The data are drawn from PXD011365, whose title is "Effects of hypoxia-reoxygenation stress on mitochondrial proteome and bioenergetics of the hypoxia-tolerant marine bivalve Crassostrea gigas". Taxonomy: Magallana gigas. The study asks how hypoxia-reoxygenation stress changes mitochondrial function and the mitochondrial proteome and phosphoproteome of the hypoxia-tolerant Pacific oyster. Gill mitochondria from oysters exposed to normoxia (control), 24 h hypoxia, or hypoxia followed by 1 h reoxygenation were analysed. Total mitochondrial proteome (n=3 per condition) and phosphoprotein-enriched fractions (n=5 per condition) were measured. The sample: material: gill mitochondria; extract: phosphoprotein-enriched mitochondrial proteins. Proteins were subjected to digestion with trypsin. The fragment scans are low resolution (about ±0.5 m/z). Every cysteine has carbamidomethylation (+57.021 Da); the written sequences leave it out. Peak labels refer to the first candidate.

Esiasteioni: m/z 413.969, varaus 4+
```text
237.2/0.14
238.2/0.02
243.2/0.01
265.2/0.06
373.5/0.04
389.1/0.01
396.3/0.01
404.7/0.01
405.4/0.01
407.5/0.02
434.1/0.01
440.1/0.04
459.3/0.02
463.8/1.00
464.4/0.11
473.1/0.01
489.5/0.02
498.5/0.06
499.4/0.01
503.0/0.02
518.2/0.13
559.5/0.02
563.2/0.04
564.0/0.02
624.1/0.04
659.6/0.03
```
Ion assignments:
m/z 624.1: y10^2+
m/z 659.6: y11^2+ +A
m/z 440.1: y11^3+
m/z 463.8: y12^3+ +A
m/z 265.2: b2 +TY
m/z 237.2: a2
Peptide call: TYAAELHLVHWNAK 99%
Formula: C77H113N21O20; Calculated mass: 1651.8471 Da; Explained intensity: 68%; Cleavages seen: 3 of 13; Taxon: Magallana gigas; Order not fixed by the main ion series: T1-Y2, E5-K14